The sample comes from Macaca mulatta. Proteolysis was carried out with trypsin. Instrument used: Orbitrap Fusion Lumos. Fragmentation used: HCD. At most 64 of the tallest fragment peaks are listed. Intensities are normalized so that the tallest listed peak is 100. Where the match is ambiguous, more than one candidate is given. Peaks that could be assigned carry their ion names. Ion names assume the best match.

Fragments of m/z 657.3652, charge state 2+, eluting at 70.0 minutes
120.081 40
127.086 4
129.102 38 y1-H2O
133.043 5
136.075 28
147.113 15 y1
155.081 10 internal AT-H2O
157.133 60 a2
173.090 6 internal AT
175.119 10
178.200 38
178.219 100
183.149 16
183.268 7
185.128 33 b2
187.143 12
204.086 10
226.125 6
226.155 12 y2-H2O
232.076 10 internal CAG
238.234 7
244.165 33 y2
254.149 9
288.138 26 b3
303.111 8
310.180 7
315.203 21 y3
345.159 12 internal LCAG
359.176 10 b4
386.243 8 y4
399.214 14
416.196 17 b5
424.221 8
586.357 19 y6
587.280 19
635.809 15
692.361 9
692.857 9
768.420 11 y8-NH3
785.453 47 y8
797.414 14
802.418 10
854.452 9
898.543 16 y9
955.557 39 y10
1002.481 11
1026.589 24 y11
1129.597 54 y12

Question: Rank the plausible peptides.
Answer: ALCAGLQATVAAPK
Est. probability: 99%

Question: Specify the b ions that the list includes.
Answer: b2, b3, b4 and b5.

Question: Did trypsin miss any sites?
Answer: There are none.

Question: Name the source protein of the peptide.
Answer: Mannose-binding protein C (MBL1, A0A5F7ZTL1), residues 154 to 167 (not unique: other genes encoding it, 2).

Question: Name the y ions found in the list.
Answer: y1, y2, y3, y4, y6, y8, y9, y10, y11 and y12.